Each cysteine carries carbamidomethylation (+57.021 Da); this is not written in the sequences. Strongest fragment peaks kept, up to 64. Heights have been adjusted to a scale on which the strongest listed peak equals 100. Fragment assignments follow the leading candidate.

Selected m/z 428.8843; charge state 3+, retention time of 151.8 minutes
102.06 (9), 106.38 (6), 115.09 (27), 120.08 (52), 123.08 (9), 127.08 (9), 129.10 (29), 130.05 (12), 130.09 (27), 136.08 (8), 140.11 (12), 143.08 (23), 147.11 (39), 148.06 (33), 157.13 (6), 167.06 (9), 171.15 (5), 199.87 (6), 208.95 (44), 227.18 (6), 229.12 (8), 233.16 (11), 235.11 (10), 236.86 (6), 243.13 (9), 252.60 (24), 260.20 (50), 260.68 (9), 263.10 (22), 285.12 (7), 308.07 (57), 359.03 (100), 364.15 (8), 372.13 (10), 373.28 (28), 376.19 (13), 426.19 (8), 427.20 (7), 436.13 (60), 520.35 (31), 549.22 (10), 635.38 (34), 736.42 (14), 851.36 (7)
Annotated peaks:
120.08  F immonium
129.10  y1-18
130.09  y1-17
147.11  y1
227.18  internal IL
235.11  internal DF-28
260.20  y2
263.10  internal DF
308.07  b2
364.15  internal TDF
372.13  b3-64
373.28  y3
376.19  internal DFI
436.13  b3
520.35  y4
549.22  b4
635.38  y5
736.42  y6
Candidates:
  CM(ox)QLTDFILK: 99%
PTMs: oxidation on M2; Monoisotopic mass: 1283.6254 Da; Mass error: +4.4 ppm; Matched intensity: 55%; Bonds covered: 8 of 9

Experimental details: The sample was prepared from Homo sapiens. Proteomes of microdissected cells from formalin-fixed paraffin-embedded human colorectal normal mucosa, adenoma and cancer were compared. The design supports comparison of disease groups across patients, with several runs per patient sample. Enzyme: trypsin. Acquired with HCD fragmentation.